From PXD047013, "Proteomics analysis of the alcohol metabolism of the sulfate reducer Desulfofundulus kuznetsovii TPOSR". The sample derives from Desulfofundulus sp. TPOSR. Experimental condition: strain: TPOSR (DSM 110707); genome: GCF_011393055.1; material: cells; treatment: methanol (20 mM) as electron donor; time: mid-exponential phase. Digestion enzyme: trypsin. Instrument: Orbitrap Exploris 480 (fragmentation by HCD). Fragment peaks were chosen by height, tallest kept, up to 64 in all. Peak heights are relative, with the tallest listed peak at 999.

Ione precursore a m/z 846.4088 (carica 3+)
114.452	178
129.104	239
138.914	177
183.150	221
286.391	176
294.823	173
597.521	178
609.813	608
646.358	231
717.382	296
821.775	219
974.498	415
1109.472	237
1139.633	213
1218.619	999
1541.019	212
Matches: {"M[Oxidation]VSTPWFDEPIPFQEAAEIGTR": "about even"}
Measured neutral mass: 2536.205 Da
Peaks accounted for: y11 (1218.619), y11 2+ (609.813), y9 (974.498), b9 (1109.472), y6 (646.358)